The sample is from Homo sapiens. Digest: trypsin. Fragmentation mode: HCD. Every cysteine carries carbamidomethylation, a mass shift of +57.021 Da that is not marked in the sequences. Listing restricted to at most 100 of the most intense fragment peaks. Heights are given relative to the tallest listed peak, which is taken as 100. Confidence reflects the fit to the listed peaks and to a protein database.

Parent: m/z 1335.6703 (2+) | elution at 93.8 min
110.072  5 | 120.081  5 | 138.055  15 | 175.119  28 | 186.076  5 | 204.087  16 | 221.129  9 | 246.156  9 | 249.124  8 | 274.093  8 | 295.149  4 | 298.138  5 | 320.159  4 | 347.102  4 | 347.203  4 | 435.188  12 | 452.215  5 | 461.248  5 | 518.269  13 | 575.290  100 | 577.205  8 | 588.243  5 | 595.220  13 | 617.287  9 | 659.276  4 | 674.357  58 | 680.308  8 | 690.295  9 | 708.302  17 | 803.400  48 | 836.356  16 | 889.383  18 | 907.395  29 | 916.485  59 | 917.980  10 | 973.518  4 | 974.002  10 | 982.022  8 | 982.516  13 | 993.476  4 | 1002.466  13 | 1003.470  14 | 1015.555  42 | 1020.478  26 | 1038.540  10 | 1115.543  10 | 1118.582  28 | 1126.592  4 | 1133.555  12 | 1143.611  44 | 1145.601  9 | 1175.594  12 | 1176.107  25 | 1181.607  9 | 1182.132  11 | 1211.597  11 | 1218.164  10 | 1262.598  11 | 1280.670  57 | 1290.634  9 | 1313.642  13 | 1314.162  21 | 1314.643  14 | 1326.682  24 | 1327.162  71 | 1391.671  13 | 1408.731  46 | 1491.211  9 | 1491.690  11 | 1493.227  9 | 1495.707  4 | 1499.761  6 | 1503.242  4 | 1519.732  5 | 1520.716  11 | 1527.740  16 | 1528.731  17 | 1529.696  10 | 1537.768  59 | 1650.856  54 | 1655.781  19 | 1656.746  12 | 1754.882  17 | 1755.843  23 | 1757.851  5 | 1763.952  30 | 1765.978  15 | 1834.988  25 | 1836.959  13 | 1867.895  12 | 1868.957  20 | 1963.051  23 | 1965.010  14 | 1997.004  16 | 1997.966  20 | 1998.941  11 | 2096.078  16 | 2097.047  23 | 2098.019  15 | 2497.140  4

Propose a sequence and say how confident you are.
TFADCIQALLEQHQVLEVGGNTAR
How sure: confident

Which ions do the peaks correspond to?
575.290 is y6 | 1327.162 is prec-NH3^2 | 1537.768 is y14 | 916.485 is y9 | 674.357 is y7 | 1280.670 is y12 | 1650.856 is y15 | 803.400 is y8 | 1408.731 is y13 | 1143.611 is y11 | 1015.555 is y10 | 1763.952 is y16 | 907.395 is b8 | 175.119 is y1 | 1118.582 is y20^2 | 1020.478 is b9 | 1176.107 is y21^2 | 1834.988 is y17 | 1326.682 is prec-H2O^2 | 1963.051 is y18 | 1655.781 is b14 | 889.383 is b8-H2O | 1754.882 is b15 | 708.302 is b6 | 1528.731 is b13 13C | 2096.078 is b18 | 1997.004 is b17 | 1527.740 is b13 | 836.356 is b7 | 1003.470 is b9-NH3 | 595.220 is b5 | 518.269 is y5 | 982.516 is y18^2 13C | 1002.466 is b9-H2O | 1133.555 is b10 | 435.188 is b4 | 1262.598 is b11 | 1211.597 is y22^2 | 917.980 is y17^2 | 1115.543 is b10-H2O | 221.129 is a2 | 246.156 is y2 | 690.295 is b6-H2O | 577.205 is b5-H2O | 680.308 is a6 | 982.022 is y18^2 | 249.124 is b2 | 461.248 is y4 | 120.081 is imm F | 110.072 is imm H | 347.102 is internal ADC | 1126.592 is y11-NH3 | 973.518 is y18-NH3^2 | 320.159 is b3 | 347.203 is y3

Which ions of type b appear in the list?
b2, b3, b4, b5, b6, b7, b8, b9, b10, b11, b13, b14, b15, b17 and b18.

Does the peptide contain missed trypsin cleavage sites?
Zero missed sites.